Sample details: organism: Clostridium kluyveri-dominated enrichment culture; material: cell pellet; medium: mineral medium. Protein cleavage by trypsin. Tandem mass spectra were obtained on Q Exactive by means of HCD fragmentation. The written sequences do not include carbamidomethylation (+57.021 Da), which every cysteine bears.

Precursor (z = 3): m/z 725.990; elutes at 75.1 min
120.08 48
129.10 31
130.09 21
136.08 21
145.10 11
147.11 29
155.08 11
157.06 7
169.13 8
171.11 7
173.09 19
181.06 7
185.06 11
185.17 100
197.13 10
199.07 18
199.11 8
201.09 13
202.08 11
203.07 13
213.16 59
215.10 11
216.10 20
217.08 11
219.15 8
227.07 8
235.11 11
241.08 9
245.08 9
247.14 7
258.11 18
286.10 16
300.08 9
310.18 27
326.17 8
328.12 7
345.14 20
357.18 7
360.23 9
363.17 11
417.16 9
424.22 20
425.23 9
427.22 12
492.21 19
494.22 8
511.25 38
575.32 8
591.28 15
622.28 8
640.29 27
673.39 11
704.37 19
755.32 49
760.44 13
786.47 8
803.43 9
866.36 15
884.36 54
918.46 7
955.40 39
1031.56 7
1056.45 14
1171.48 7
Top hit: IVFSQEVDSDTAEDESNYK
Estimated confidence: confident, 99%
Molecular formula: C92H138N22O39
Intensity explained: 85%
Bonds covered: 16 of 18
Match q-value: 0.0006
Measured neutral mass: 2174.948 Da
Order not fixed by the main ion series: I1-V2, S4-Q5
Peak identities: a2 = 185.17 | b2 = 213.16 | y7 = 884.36 | y6 = 755.32 | F immonium = 120.08 | y8 = 955.40 | y4 = 511.25 | y1-H2O = 129.10 | y1 = 147.11 | y2 = 310.18 | y5 = 640.29 | Y immonium = 136.08 | y1-NH3 = 130.09 | internal SQ = 216.10 | y3 = 424.22 | internal SQE = 345.14 | internal FSQE = 492.21 | internal TA = 173.09 | b6 = 704.37 | internal DT-H2O = 199.07 | internal QE = 258.11 | y7-H2O = 866.36 | y9 = 1056.45 | internal DS = 203.07 | internal AE = 201.09 | internal FS = 235.11 | internal TA-H2O = 155.08 | internal TA-CO = 145.10 | internal DS-H2O = 185.06 | internal FSQ = 363.17 | internal SN = 202.08 | internal DT = 217.08 | internal VD = 215.10 | b3 = 360.23 | b7 = 803.43 | internal ED = 245.08 | internal VDSD = 417.16 | y4-NH3 = 494.22 | internal VF-CO = 219.15 | y5-H2O = 622.28 | internal ED-H2O = 227.07 | b5 = 575.32 | internal VF = 247.14 | y10 = 1171.48 | b8 = 918.46 | internal QEV = 357.18